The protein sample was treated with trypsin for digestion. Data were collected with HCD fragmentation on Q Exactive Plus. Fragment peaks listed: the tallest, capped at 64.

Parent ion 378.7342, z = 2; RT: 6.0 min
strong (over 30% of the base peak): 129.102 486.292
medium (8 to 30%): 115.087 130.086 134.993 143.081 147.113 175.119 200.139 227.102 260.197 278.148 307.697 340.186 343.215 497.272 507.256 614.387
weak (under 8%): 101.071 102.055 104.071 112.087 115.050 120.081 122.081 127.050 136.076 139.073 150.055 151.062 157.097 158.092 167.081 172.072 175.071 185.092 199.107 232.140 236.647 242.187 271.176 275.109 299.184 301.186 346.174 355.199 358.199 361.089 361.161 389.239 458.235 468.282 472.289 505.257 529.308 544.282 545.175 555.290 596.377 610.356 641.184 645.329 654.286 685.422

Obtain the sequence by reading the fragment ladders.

Precursor: m/z 378.7342; charge: 2+; neutral mass: 755.454 Da.

y ions read from the C-terminal end; the starting point is water plus a proton (19.018):
y1 147.113: +128.095 = K
y2 260.197: +113.084 = L/I
y3 389.239: +129.042 = E
y4 486.292: +97.053 = P
y5 614.387: +128.095 = K
y6 685.422: +71.035 = A
Difference between MH+ and the last y ion: 71.04 = A

b-ion ladder, read starting at the N-terminus, from a single proton (1.007):
b2 143.081: +142.074 = possibly A + A
b3 271.176: +128.095 = K
b5 497.272: +226.096 = a gap consistent with E + P
b6 610.356: +113.084 = L/I
Interval from the last b ion to the full peptide (MH+ less H2O): 128.09 = K

The spectrum matches AAKPELK, whose calculated mass is 755.454 Da. The steps do not tell L from I, so the letters chosen there are not shown by the ladders.

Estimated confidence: 0.99
Fragment annotation: 102.055 is imm E; 115.087 is a2; 129.102 is y1-H2O; 130.086 is y1-NH3; 143.081 is b2; 147.113 is y1; 199.107 is internal PE-CO; 200.139 is internal AK; 227.102 is internal PE; 242.187 is y2-H2O; 260.197 is y2; 271.176 is b3; 299.184 is y5-NH3++; 307.697 is y5++; 340.186 is internal PEL; 343.215 is y6++; 355.199 is internal KPE; 389.239 is y3; 468.282 is y4-H2O; 486.292 is y4; 497.272 is b5; 596.377 is y5-H2O; 610.356 is b6; 614.387 is y5; 685.422 is y6